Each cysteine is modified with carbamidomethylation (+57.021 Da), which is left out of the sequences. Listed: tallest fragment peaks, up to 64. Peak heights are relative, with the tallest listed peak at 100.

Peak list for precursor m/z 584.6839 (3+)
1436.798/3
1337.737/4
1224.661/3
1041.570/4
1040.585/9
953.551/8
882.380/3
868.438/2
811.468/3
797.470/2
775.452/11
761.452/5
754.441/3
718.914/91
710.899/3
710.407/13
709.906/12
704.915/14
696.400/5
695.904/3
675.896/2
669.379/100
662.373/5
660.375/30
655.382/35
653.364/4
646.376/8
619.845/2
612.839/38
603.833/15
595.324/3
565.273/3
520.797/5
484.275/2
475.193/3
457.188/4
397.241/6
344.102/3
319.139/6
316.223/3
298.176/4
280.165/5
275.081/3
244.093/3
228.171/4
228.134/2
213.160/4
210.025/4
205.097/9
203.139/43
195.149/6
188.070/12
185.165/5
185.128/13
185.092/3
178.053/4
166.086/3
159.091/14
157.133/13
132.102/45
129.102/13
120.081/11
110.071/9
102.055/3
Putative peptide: VKELQRQASPSIVIAL, 0.99
Modifications: none; Chemical formula: C78H138N22O23; Calculated mass: 1751.0305 Da; Precursor error: -0.4 ppm; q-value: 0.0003; From protein: Ras-related protein Rab-5B (RAB5B, P61020); Position in protein: 115-130; Protein's organism: Homo sapiens; Residues the ladder does not order: V1-K2, E3-A8, P10-S11
Annotated peaks: 669.379 is b12++; 718.914 is b13++; 132.102 is y1; 203.139 is y2; 612.839 is b11++; 660.375 is b12-H2O++; 603.833 is b11-H2O++; 710.407 is b13-NH3++; 185.128 is y2-H2O; 709.906 is b13-H2O++; 775.452 is b14++; 1040.585 is b9; 953.551 is b8; 397.241 is internal PSIV; 185.165 is internal IV-CO; 280.165 is internal PSI-H2O; 520.797 is b9++; 298.176 is internal PSI; 228.171 is b2; 213.160 is internal IV; 1224.661 is b11; 185.092 is internal SP; 102.055 is immonium E; 316.223 is y3

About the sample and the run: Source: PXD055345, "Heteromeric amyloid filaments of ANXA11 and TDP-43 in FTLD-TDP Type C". In terms of species, the sample is from Homo sapiens. Sample details: material: prefrontal cortex, sarkosyl-insoluble filament extract; clinical group: FTLD-TDP type C; extract: sarkosyl-insoluble, chymotrypsin digest; fraction: 1. Peptides were produced with chymotrypsin as the protease. The peptide ions were fragmented by HCD; the mass spectrometer was Q Exactive Plus.